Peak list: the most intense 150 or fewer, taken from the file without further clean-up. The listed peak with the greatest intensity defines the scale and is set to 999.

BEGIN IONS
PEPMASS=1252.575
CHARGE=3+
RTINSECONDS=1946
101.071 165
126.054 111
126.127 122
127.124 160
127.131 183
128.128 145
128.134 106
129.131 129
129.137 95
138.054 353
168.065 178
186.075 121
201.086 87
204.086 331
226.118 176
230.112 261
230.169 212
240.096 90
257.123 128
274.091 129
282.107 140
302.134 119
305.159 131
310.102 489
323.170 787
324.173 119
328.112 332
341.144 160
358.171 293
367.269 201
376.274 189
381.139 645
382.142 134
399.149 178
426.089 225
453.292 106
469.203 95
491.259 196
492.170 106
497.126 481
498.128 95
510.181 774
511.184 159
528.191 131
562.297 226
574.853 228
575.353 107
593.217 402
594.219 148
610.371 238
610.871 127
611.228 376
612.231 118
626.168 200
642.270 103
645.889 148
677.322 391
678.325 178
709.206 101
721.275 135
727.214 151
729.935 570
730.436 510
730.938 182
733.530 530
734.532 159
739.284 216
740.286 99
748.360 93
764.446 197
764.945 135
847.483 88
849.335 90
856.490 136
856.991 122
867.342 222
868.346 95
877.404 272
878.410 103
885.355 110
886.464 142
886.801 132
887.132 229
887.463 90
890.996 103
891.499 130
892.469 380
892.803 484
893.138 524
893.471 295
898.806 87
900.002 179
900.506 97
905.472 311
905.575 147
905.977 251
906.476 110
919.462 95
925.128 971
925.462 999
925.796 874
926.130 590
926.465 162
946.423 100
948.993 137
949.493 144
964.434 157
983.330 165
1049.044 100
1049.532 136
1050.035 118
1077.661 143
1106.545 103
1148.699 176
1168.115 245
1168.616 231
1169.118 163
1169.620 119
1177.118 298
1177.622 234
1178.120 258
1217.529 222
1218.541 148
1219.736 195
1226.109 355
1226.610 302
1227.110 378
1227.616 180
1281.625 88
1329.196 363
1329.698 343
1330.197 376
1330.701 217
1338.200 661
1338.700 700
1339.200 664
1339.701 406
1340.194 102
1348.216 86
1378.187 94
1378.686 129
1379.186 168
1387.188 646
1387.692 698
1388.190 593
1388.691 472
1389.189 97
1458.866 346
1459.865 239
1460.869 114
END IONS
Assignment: [+42.0106]-SS[+79.9663]EAETQQPPQPAADAESPSS[+79.9663]PAAAATAGDK[+229.1629]K[+229.1629] (moderate); or [+42.0106]-S[+79.9663]SEAETQQPPQPAADAESPSS[+79.9663]PAAAATAGDK[+229.1629]K[+229.1629] (very weak)
Observed mass: 3754.703 Da
Labelled peaks (top candidate):
101.071: immonium Q
126.127: reporter
127.124: reporter
127.131: reporter
128.128: reporter
128.134: reporter
129.131: reporter
129.137: reporter
201.086: EA internal
226.118: QP internal
230.112: TQ internal
230.169: cleaved tag
257.123: QQ internal
302.134: AET internal
323.170: QPP internal
324.173: QPP internal isotope
328.112: b3-98
358.171: TQQ internal
367.269: y2^2
376.274: y1
399.149: b4-98
426.089: b3
453.292: y4^2
491.259: PPQPA internal
497.126: b4
498.128: b4 isotope
528.191: b5-98
562.297: PPQPAA internal
574.853: y7^2
575.353: y7^2 isotope
610.371: y8^2
610.871: y8^2 isotope
626.168: b5
645.889: y9^2
709.206: b6-18
727.214: b6
729.935: y11^2
730.436: y11^2 isotope
730.938: y11^2 2nd isotope
733.530: y2
734.532: y2 isotope
764.446: y12-98^2
764.945: y12-98^2 isotope
856.490: y14-98^2
856.991: y14-98^2 isotope
885.355: b8-98
900.002: y15-98^2
900.506: y15-98^2 isotope
905.472: y14^2
905.575: y4
905.977: y14^2 isotope
906.476: y14^2 2nd isotope
948.993: y15^2
949.493: y15^2 isotope
983.330: b8
1077.661: y6
1106.545: y18^2
1148.699: y7
1177.118: y21-98^2
1177.622: y21-98^2 isotope
1178.120: y21-98^2 2nd isotope
1219.736: y8
1226.109: y21^2
1226.610: y21^2 isotope
1227.110: y21^2 2nd isotope
1227.616: y21^2 3rd isotope
1281.625: y22-17^2
1338.200: y24-98^2
1338.700: y24-98^2 isotope
1339.200: y24-98^2 2nd isotope
1339.701: y24-98^2 3rd isotope
1378.187: y24-18^2
1378.686: y24-18^2 isotope
1379.186: y24-18^2 2nd isotope
1387.188: y24^2
1387.692: y24^2 isotope
1388.190: y24^2 2nd isotope
1388.691: y24^2 3rd isotope
1458.866: y11
1459.865: y11 isotope
1460.869: y11 2nd isotope

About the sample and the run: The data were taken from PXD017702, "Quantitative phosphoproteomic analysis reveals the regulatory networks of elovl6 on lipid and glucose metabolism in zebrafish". The sample is from Danio rerio. Sample details: material: liver; extract: IMAC phosphopeptide enrichment; tmt mix: wild type and elovl6 knockout livers. Protein digestion was performed with trypsin. Spectra from Q Exactive Plus, fragmentation method HCD.